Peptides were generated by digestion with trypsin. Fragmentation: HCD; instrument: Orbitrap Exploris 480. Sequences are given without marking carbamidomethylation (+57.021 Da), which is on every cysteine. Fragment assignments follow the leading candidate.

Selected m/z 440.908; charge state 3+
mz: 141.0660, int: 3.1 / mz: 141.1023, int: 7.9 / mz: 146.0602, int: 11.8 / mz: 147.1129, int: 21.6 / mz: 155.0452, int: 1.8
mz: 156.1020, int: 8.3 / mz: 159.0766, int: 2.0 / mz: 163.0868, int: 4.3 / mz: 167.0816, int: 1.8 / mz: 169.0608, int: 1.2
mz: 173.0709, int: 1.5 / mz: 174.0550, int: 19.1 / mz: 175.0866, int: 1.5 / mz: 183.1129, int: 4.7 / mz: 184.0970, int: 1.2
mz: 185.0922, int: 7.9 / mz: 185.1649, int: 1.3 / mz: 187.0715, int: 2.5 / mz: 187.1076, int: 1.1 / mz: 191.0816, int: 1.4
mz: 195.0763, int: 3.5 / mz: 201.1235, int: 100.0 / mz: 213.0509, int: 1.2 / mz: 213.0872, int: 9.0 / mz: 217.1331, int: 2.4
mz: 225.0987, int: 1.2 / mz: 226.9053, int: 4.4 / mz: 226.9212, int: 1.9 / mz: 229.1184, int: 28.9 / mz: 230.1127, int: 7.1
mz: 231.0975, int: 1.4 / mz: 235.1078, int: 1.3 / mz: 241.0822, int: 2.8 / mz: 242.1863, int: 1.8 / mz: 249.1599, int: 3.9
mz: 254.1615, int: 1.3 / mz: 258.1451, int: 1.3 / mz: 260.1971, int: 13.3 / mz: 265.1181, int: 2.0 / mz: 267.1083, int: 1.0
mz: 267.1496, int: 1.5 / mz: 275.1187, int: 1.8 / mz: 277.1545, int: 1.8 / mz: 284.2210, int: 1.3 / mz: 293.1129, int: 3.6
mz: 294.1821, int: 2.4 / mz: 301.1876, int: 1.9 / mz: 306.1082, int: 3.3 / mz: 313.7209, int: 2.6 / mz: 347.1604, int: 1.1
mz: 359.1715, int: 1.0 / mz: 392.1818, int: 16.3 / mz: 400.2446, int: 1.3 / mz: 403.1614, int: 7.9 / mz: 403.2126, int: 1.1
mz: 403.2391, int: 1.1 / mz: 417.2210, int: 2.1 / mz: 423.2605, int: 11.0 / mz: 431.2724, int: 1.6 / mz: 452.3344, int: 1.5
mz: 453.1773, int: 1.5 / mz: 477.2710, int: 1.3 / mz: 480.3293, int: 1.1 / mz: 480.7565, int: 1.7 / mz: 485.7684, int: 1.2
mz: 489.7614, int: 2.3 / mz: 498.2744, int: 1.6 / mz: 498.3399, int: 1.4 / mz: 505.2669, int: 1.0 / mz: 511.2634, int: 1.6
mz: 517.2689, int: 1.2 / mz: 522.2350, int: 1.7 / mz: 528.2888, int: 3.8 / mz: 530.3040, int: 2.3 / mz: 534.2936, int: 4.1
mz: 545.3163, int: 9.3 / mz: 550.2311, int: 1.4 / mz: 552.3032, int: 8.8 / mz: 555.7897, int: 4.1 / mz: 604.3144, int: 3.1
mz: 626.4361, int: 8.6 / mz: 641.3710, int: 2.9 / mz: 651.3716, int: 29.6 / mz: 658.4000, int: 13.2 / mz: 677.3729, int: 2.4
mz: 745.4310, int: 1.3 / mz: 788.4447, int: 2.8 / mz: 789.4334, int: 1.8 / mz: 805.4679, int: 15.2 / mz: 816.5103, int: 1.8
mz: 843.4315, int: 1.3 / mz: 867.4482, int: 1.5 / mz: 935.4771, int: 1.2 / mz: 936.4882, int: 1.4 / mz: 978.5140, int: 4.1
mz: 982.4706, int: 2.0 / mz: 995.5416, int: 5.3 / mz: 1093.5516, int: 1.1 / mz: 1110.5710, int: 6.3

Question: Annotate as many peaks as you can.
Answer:
y1	147.1129
y3	431.2724
y4	545.3163
y5	658.4000
y6	805.4679
y6²⁺	403.2391
y7	995.5416
y7²⁺	498.2744
y8	1110.5710
y8²⁺	555.7897
y9²⁺	604.3144
y9³⁺	403.2126
y2-NH3	258.1451
y4-NH3	528.2888
y5-NH3	641.3710
y6-NH3	788.4447
y7-NH3	978.5140
y7-NH3²⁺	489.7614
y8-NH3	1093.5516

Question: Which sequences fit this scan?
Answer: IPDW[+3.9949]FLNRQK
Confidence: 90%
Not ruled out: none